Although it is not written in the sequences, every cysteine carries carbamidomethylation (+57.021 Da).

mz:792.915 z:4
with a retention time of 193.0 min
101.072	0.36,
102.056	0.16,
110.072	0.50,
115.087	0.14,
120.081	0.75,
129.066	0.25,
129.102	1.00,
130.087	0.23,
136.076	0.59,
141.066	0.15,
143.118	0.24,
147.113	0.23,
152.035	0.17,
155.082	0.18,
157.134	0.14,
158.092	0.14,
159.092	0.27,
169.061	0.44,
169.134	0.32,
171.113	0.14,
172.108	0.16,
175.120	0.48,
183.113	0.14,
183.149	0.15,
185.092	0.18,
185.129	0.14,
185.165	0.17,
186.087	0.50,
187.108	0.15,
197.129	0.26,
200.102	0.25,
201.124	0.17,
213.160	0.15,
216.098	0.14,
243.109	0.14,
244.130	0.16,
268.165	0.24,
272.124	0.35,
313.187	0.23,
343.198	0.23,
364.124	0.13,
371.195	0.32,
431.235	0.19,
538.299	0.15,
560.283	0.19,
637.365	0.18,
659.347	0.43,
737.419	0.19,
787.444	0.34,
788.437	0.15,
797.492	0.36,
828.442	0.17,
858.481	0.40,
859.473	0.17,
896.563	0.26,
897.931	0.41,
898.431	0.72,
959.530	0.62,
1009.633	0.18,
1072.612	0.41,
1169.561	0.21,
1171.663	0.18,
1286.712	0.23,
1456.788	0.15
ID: GQGSSPVAMQKAQQVSQGLDVLTAKVENAAR (confidence 0.90)
Chemical formula: C132H226N42O46S
Bond coverage: 11 of 30
Species: Homo sapiens
Observed mass: 3167.631 Da
Order not fixed by the main ion series: G1-Q2, S4-L19, D20-V21, N28-A30
Assignments: 101.072 (Imm-Q) | 102.056 (Imm-E) | 158.092 (a_2) | 169.061 (b_2-NH3) | 175.120 (y_1) | 186.087 (b_2) | 243.109 (b_3) | 268.165 (int(PVA)) | 272.124 (int(SSP)) | 371.195 (int(SSPV)) | 431.235 (y_4) | 560.283 (y_5) | 659.347 (y_6) | 787.444 (y_7) | 858.481 (y_8) | 959.530 (y_9) | 1072.612 (y_10) | 1286.712 (y_12)

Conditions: The sample analysed here came from Homo sapiens. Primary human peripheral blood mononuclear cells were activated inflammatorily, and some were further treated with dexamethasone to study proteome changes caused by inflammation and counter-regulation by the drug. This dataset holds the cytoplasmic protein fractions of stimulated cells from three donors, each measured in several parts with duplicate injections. The sample: material: peripheral blood mononuclear cells; treatment: inflammatory stimulation; extract: cytoplasmic protein fraction; method: Q Exactive, shotgun LC-MS/MS. Proteins were cut into peptides with trypsin. The fragments were produced by HCD.